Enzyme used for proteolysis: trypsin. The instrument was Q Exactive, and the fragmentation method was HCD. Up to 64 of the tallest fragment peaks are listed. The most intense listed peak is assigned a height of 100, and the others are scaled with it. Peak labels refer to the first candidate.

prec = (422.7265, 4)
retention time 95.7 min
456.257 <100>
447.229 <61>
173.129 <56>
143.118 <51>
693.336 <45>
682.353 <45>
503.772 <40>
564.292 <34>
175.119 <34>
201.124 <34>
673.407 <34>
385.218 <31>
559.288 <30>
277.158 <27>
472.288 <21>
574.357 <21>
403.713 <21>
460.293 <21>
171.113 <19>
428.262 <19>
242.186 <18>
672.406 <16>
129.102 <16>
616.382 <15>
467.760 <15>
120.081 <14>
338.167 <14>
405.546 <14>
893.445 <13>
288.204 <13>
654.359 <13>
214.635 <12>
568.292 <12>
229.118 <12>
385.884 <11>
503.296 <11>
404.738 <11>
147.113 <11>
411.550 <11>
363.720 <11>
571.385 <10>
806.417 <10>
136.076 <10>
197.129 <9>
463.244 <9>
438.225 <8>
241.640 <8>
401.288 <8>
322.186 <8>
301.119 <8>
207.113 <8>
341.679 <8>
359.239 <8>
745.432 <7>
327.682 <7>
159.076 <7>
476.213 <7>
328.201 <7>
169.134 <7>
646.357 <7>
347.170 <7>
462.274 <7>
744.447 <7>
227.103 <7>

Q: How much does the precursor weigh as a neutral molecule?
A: 1686.877 Da, which is the difference m/z − 1.00728 multiplied by 4.

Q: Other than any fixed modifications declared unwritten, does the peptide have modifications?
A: Reportable modification: yes; carbamidomethylation on C12.

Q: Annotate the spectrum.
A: y(1) +R (175.12); y(3) +C(cam)K (463.24); y(4) +T (564.29); y(5) +E (693.34); y(5)++ (347.17); y(6) +L (806.42); y(6)++ (403.71); y(7) +S (893.45); y(7)++ (447.23); y(8)++ +L (503.77); y(9)++ +E (568.29); y(10)+++ +P (411.55); b(3) +LRD (385.22); b(4) +A (456.26); b(5)++ +P (277.16); b(6) +E (682.35); b(6)++ (341.68); y(5)-H2O++ (338.17); y(7)-H2O++ (438.23); y(9)-H2O++ (559.29); a(4) (428.26); a(6) (654.36); internal LS-CO (173.13); internal LS (201.12); internal PE (227.10)

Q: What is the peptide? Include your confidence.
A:
- LRDAPELSLETC(cam)KR | 0.99